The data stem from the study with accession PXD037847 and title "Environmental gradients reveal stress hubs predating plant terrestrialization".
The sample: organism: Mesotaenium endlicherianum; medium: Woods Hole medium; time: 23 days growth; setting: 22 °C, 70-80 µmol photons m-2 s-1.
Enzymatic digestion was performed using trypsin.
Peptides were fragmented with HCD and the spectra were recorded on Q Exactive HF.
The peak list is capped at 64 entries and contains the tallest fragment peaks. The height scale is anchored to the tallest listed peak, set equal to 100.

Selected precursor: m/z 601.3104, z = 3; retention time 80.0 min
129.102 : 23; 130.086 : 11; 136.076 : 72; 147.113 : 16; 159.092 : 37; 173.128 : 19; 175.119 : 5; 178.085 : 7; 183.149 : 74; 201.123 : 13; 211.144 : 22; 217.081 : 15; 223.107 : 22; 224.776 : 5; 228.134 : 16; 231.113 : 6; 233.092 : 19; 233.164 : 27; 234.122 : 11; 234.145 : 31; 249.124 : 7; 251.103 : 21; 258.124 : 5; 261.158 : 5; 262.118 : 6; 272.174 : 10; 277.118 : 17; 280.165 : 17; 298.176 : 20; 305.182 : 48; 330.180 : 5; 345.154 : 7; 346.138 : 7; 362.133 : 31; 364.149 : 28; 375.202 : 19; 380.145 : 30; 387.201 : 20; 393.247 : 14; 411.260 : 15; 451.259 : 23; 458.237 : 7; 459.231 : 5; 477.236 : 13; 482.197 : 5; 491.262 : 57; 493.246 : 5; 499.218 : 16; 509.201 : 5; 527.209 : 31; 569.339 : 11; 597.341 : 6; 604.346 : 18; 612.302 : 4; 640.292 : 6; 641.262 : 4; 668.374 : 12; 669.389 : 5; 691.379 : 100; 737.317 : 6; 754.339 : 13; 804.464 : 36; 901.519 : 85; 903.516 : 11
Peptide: YSEFINFPISLWASK, probability 99%
Monoisotopic mass: 1800.9087 Da | Precursor mass error: +0.4 ppm | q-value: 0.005
Assignments: 129.102 [y1-H2O] | 130.086 [y1-NH3] | 136.076 [imm Y] | 147.113 [y1] | 159.092 [imm W] | 173.128 [int. IS-CO] | 183.149 [int. PI-CO] | 201.123 [int. IS] | 211.144 [int. PI] | 217.081 [int. SE] | 223.107 [a2] | 228.134 [int. IN] | 233.092 [b2-H2O] | 233.164 [int. FI-CO] | 234.122 [int. NF-CO] | 234.145 [y2] | 249.124 [int. EF-CO] | 251.103 [b2] | 258.124 [int. WA] | 261.158 [int. FI] | 262.118 [int. NF] | 277.118 [int. EF] | 280.165 [int. PIS-H2O] | 298.176 [int. PIS] | 305.182 [y3] | 345.154 [int. WAS] | 346.138 [int. SEF-H2O] | 362.133 [b3-H2O] | 364.149 [int. SEF] | 375.202 [int. FIN] | 380.145 [b3] | 387.201 [int. SLW] | 411.260 [int. PISL] | 451.259 [y8^2+] | 458.237 [int. SLWA] | 477.236 [int. SEFI] | 491.262 [y4] | 499.218 [a4] | 509.201 [b4-H2O] | 527.209 [b4] | 597.341 [int. PISLW] | 604.346 [y5] | 612.302 [a5] | 640.292 [b5] | 668.374 [int. PISLWA] | 691.379 [y6] | 737.317 [b6-NH3] | 754.339 [b6] | 804.464 [y7] | 901.519 [y8]